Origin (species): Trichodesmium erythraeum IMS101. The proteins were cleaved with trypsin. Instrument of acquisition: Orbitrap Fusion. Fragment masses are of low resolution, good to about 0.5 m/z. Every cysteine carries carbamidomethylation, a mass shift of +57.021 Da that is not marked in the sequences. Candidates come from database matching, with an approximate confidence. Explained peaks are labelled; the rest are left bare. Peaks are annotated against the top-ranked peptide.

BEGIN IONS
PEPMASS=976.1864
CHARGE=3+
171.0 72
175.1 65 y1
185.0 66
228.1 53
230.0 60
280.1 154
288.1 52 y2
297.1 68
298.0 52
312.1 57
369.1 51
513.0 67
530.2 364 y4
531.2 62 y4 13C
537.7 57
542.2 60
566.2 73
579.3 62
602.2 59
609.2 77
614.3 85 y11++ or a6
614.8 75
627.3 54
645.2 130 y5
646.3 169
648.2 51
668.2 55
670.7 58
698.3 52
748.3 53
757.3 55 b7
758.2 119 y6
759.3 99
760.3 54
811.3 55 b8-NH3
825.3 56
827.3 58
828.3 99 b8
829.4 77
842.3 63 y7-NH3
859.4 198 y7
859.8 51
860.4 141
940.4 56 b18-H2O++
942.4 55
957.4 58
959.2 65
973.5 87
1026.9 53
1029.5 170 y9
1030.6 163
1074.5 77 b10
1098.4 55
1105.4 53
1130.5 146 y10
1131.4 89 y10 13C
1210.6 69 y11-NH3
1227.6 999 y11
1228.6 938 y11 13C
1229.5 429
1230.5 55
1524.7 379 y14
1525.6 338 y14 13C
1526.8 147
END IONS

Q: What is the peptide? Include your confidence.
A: TDNPITDAFVNTLPSIPTGITLDELLR, probability 99%

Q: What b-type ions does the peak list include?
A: b7, b8 and b10.